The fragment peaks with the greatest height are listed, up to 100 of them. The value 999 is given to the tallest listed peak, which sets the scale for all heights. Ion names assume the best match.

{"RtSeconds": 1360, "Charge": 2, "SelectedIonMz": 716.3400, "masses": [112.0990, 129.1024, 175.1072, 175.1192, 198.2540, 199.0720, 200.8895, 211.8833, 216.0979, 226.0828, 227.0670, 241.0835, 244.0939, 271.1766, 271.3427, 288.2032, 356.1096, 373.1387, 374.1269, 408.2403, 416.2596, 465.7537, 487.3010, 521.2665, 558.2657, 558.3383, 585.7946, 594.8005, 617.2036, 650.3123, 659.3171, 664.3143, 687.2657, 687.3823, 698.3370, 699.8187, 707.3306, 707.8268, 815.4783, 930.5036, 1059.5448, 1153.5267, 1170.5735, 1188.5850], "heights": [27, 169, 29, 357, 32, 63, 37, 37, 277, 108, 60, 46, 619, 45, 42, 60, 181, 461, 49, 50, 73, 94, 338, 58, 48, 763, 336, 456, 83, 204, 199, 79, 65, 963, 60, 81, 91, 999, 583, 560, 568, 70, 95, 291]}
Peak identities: 175.1192 = y1, 288.2032 = y2, 416.2596 = y3, 487.3010 = y4, 558.3383 = y5, 687.3823 = y6, 815.4783 = y7, 408.2403 = y7++, 930.5036 = y8, 465.7537 = y8++, 1059.5448 = y9, 1188.5850 = y10, 594.8005 = y10++, 659.3171 = y11++, 244.0939 = b2, 373.1387 = b3, 617.2036 = b5, 271.1766 = y2-NH3, 521.2665 = y9-H2O++, 1170.5735 = y10-H2O, 585.7946 = y10-H2O++, 650.3123 = y11-H2O++, 226.0828 = b2-H2O, 227.0670 = b2-NH3, 356.1096 = b3-NH3, 216.0979 = a2, 707.3306 = prec-H2O++, 707.8268 = prec-NH3++
Potential peptides: {"NEEEDKEAAQLR": "99%"}
Formula: C57H94N18O25
Precursor error: +1.2 ppm
Cleavages seen: 11 of 11
Protein match: Elongation factor 1-delta (EEF1D, P29692)
Residues: 164-175
Neutral mass: 1430.665 Da
Order not fixed by the main ion series: none

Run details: Derived from Homo sapiens. Fragmented by HCD.